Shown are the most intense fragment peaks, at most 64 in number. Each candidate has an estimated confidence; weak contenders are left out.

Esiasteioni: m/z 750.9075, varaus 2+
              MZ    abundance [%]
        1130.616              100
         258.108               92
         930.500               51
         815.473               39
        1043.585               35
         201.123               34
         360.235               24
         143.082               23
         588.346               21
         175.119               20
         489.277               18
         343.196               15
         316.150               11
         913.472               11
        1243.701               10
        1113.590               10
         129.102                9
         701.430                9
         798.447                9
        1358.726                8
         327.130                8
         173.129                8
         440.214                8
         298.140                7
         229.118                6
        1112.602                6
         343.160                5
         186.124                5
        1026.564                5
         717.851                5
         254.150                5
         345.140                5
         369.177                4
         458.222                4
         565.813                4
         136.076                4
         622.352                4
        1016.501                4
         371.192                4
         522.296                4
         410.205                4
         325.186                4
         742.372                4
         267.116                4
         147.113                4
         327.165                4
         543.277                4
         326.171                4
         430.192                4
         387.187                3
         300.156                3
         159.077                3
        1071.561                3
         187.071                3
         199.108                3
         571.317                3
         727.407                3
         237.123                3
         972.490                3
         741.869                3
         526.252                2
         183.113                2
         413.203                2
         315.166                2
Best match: AADISLDNLVEGKR
Probability correct: 99%
Modifications: none
Elemental formula: C63H109N19O23
Theoretical neutral mass: 1499.7944 Da
Explained intensity: 85%
Protein's organism: Homo sapiens
Neutral mass: 1499.800 Da
Residues whose order the peaks leave open: G12-K13
Peak annotations:
y10: 1130.616
b3: 258.108
y8: 930.500
y7: 815.473
y9: 1043.585
int. IS: 201.123
y3: 360.235
b2: 143.082
y5: 588.346
y1: 175.119
y4: 489.277
a4: 343.196
int. DIS: 316.150
y11: 1243.701
y10-17: 1113.590
y6: 701.430
y7-17: 798.447
y12: 1358.726
int. IS-28: 173.129
b5-18: 440.214
int. DIS-18: 298.140
int. DI: 229.118
y10-18: 1112.602
int. LDN: 343.160
int. GK: 186.124
y9-17: 1026.564
b5: 458.222
y10^2: 565.813
y11^2: 622.352
b4: 371.192
y9^2: 522.296
int. SLDN: 430.192
int. ADIS: 387.187
int. ADI: 300.156
int. AD-28: 159.077
int. AD: 187.071
int. IS-18: 183.113
int. EGK: 315.166

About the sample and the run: The sample is from Homo sapiens. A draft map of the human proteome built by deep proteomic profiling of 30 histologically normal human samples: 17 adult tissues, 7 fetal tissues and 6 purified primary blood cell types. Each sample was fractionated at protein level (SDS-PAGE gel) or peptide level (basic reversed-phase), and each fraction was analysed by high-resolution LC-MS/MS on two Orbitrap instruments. Sample conditions: clinical group: histologically normal; time: fetal; material: ovary; extract: basic reversed-phase peptide fractionation; method: basic reversed-phase fractionation, LTQ Orbitrap Elite; fraction: 08. The digest was prepared with trypsin. Peptides were fragmented with HCD.